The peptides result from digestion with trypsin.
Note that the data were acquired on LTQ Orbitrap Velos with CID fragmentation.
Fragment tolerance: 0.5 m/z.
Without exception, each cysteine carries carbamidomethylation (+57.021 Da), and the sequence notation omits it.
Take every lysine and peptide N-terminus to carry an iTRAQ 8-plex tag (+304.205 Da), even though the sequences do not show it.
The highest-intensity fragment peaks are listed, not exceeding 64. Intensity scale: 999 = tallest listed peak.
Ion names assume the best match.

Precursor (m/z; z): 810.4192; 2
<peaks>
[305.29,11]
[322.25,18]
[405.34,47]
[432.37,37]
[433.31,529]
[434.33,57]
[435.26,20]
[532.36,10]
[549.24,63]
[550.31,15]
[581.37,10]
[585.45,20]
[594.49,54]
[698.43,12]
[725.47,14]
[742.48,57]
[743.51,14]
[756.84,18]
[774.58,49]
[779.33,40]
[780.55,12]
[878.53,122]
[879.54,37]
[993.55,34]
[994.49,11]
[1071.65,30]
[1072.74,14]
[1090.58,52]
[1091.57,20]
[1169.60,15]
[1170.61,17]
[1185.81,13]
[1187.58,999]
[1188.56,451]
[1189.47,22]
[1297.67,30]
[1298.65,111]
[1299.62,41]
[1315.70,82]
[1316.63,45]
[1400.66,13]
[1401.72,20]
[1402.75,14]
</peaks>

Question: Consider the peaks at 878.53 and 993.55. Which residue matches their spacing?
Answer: The gap amounts to 115.02; the matching residue is aspartate (D) at residue mass 115.03.

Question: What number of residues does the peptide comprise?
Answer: 11 residues in total.

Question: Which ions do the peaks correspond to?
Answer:
1187.58,y(10)
433.31,b(1)
1188.56,y(10) M+1
878.53,y(7)
549.24,y(4)
742.48,b(4)
434.33,b(1) M+1
594.49,y(10)^2
1090.58,y(9)
405.34,a(1)
779.33,y(6)
879.54,y(7) M+1
993.55,y(8)
1071.65,b(7)
1091.57,y(9) M+1
550.31,y(4) M+1
1169.60,y(10)-H2O
1072.74,b(7) M+1
725.47,b(4)-NH3
743.51,b(4) M+1
994.49,y(8) M+1

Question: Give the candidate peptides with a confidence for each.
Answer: QPPDVTENPYR
Estimated confidence: 0.99

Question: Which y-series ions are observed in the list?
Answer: y4, y6, y7, y8, y9 and y10.

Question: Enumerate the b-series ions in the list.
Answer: b1, b4 and b7.